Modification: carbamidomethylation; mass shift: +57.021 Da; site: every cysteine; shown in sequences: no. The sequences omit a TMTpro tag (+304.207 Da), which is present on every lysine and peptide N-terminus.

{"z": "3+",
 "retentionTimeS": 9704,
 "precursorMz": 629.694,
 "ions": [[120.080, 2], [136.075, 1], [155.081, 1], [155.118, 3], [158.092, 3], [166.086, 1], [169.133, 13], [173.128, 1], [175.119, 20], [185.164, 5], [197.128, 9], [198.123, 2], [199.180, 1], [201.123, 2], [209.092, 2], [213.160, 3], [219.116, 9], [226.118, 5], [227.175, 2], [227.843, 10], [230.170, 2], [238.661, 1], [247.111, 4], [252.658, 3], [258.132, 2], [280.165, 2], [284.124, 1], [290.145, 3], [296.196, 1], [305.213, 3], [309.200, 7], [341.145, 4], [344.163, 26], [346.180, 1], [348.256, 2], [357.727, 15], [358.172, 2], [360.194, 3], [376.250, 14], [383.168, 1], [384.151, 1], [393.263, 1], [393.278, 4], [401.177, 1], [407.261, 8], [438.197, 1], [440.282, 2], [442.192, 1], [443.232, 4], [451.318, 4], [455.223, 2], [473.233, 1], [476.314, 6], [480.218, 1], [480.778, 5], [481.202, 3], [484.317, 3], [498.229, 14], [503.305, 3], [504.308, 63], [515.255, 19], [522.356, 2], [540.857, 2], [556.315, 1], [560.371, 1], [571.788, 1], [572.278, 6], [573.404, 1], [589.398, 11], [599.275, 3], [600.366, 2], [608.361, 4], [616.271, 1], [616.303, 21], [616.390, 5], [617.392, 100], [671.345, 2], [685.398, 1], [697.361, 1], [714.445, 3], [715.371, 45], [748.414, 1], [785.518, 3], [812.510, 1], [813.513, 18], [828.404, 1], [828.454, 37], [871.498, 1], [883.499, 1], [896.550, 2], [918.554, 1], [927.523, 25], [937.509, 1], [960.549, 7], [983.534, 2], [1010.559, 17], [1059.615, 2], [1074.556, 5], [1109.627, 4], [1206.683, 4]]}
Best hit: AQLPVM(ox)VIVTPQDR
Certainty: secure, 99%
Lower-ranked matches: none
Mods: oxidation on M6
Theoretical neutral mass: 1886.0620 Da
Backbone bonds with an ion: 12 of 13
Protein match: Nucleolar protein 6 (NOL6, Q9H6R4)
Taxon: Homo sapiens
Neutral mass: 1886.060 Da
Peaks accounted for: 175.119 = y1+, 290.145 = y2+, 515.255 = y4+, 258.132 = y4++, 616.303 = y5+, 715.371 = y6+, 828.454 = y7+, 927.523 = y8+, 1074.556 = y9+, 376.250 = b1+, 504.308 = b2+, 617.392 = b3+, 714.445 = b4+, 813.513 = b5+, 960.549 = b6+, 1059.615 = b7+, 158.092 = y1-NH3+, 401.177 = y3-NH3+, 498.229 = y4-NH3+, 599.275 = y5-NH3+, 697.361 = y6-H2O+, 1010.559 = y9-CH4SO+, 1109.627 = y10-CH4SO+, 1206.683 = y11-CH4SO+, 600.366 = b3-NH3+, 896.550 = b6-CH4SO+, 348.256 = a1+, 476.314 = a2+, 589.398 = a3+, 785.518 = a5+, 608.361 = precursor-CH4SO+++, 169.133 = internal PV-CO, 173.128 = internal VT-CO, 185.164 = internal VI-CO, 197.128 = internal PV, 198.123 = internal PQ-CO, 201.123 = internal VT, 213.160 = internal VI, 219.116 = internal VM(ox)-CO, 226.118 = internal PQ, 247.111 = internal VM(ox), 341.145 = internal PQD, 344.163 = internal PVM(ox), 346.180 = internal VM(ox)V, 360.194 = internal M(ox)VI, 442.192 = internal TPQD, 443.232 = internal PVM(ox)V, 556.315 = internal PVM(ox)VI, 305.213 = whole tag

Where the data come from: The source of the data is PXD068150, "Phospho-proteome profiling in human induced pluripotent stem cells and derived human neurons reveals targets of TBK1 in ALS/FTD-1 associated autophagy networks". Sampled organism(s): Homo sapiens. Cell pellets lysed in guanidine HCl, reduced, alkylated, LysC/trypsin digested, TMTpro 18-plex labelled and pooled; TiO2 phosphopeptide enrichment with flow-through kept; high-pH reversed-phase fractionation; Orbitrap LC-MS/MS with HCD MS2. Experimental condition: method: TMTpro 18-plex, Orbitrap HCD MS2. Protease: trypsin. The fragments were produced by HCD.